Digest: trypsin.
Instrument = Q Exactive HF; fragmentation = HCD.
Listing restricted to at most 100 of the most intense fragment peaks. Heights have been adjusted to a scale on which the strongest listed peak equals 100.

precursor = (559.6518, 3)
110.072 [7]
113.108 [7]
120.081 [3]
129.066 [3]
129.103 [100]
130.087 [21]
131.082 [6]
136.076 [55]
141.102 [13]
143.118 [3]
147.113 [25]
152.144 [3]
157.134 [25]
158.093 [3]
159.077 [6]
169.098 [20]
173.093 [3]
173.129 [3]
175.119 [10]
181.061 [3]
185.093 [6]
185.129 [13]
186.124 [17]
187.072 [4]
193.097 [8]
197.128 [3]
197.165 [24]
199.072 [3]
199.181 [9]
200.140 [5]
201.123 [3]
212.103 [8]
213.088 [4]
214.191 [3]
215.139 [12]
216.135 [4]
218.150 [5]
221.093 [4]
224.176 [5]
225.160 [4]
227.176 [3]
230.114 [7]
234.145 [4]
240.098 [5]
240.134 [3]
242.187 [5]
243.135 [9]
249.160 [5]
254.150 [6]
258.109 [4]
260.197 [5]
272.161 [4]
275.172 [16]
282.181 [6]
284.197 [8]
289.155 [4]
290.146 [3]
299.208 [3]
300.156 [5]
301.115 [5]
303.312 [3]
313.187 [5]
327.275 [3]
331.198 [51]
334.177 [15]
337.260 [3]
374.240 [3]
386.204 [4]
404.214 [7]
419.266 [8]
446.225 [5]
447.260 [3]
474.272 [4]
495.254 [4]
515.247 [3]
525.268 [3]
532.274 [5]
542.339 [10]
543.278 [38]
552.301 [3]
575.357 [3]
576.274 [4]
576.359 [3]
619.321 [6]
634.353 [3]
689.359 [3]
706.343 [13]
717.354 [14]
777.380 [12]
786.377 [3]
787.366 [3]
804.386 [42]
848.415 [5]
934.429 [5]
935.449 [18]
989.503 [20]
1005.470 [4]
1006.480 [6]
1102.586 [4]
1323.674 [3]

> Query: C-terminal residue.
Lysine, symbol K.

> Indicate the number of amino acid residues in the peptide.
The peptide is 15 residues long.

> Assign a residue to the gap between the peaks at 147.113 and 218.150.
The spacing comes out at 71.037. That corresponds to alanine (A), residue mass 71.037.

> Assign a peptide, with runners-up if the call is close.
  KILGYIK(cam)SGQQEGAK (probable, 90%)

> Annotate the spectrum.
129.103 → y1-H2O
130.087 → y1-NH3
136.076 → Y immonium
147.113 → y1
200.140 → y2-H2O
201.123 → y2-NH3
214.191 → a2
218.150 → y2
224.176 → b2-H2O
225.160 → b2-NH3
240.098 → int EGA-H2O
242.187 → b2
258.109 → int EGA
275.172 → y3
284.197 → int ILG
327.275 → a3
334.177 → int LGY
337.260 → b3-H2O
386.204 → y4-H2O
404.214 → y4
447.260 → int ILGY
495.254 → y9++
515.247 → y5-NH3
532.274 → y5
543.278 → y10-NH3++
575.357 → b5
717.354 → y7
786.377 → y8-H2O
787.366 → y8-NH3
804.386 → y8
989.503 → y9
1102.586 → y10

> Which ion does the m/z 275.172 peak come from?
The identity of the m/z 275.172 peak is y3: the last 3 residues (GAK), charge 1+.

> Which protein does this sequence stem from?
Aldehyde dehydrogenase, mitochondrial (Aldh2, P47738), residues 371 to 385.

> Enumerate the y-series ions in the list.
y1, y2, y3, y4, y5, y7, y8, y9 and y10.

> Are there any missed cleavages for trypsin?
1, namely after K1.